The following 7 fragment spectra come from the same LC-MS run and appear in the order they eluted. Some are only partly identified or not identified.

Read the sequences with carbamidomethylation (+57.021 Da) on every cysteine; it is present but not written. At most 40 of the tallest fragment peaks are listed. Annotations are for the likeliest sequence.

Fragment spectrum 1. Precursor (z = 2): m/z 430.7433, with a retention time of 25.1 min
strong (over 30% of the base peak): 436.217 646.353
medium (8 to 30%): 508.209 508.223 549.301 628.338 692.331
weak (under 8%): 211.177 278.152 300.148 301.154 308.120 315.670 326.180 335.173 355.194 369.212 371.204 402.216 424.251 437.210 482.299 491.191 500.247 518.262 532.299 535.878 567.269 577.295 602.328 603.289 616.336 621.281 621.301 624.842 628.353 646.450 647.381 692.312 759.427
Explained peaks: [(278.152, "y(2)"), (335.173, "y(3)"), (369.212, "internal PLTG"), (436.217, "y(4)"), (500.247, "internal PLTGM"), (549.301, "y(5)"), (628.353, "y(6)-H2O"), (646.353, "y(6)"), (759.427, "y(7)")]
Peptide candidates: {"TLPLTGMK": 0.90}
Monoisotopic mass: 859.4837 Da; Cleavages seen: 6 of 7

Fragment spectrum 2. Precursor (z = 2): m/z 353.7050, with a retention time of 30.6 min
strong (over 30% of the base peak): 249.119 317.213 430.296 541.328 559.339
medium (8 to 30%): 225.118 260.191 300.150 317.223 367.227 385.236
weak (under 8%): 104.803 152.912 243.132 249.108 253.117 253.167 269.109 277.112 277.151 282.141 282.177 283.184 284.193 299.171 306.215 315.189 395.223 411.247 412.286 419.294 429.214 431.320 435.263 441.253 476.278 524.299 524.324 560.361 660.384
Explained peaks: no ion series assigned
Peptide candidates: no confident match

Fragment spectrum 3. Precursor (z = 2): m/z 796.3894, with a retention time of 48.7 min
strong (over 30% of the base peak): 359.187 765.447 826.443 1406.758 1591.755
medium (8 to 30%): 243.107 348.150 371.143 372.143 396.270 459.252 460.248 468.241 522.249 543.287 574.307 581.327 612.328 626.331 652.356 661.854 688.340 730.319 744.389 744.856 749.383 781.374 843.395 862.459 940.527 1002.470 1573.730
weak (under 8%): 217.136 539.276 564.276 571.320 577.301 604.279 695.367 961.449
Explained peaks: no ion series assigned
Peptide candidates: none found

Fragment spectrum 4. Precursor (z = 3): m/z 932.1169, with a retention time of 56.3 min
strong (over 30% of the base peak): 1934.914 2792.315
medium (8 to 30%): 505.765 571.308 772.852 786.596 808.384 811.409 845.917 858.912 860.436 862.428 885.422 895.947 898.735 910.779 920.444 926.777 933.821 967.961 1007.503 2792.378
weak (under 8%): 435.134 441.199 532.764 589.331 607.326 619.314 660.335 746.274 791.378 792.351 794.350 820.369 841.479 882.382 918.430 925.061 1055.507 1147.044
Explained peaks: no ion series assigned
Peptide candidates: unknown

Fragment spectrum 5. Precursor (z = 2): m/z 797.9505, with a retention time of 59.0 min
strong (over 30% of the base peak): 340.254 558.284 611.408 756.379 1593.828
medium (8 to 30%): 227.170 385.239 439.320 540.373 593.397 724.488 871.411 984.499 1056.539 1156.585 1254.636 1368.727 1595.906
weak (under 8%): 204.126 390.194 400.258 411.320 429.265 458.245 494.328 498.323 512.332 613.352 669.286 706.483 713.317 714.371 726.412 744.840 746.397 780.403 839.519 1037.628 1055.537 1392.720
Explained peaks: no ion series assigned
Peptide candidates: unassigned

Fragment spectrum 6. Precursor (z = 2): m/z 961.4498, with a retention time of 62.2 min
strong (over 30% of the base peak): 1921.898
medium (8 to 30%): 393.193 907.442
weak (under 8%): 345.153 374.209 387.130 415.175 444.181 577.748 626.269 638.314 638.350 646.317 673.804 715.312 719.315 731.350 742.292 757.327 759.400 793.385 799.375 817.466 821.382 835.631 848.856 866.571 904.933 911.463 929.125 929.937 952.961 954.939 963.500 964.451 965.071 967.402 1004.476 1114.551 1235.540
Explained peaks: no ion series assigned
Peptide candidates: unknown

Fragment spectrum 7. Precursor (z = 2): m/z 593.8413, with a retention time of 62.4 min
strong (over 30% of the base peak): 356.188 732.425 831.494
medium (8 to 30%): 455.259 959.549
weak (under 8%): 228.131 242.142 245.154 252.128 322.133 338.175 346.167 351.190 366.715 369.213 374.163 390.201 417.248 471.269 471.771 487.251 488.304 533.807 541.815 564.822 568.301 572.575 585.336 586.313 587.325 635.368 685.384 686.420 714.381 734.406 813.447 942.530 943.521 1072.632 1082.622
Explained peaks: [(228.131, "b(2)"), (338.175, "b(3)-H2O"), (356.188, "b(3)"), (366.715, "y(6) 2+"), (390.201, "internal FEL"), (455.259, "b(4)"), (471.269, "y(8)-H2O 2+"), (471.771, "y(8)-NH3 2+"), (487.251, "internal PFEL"), (488.304, "y(4)"), (585.336, "precursor-NH3 2+"), (635.368, "y(5)"), (732.425, "y(6)"), (831.494, "y(7)"), (942.530, "y(8)-NH3"), (959.549, "y(8)"), (1072.632, "y(9)")]
Peptide candidates: {"NLQVPFELVK": 0.98}
Monoisotopic mass: 1185.6758 Da; Cleavages seen: 6 of 9

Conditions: The peptides come from proteins digested with trypsin.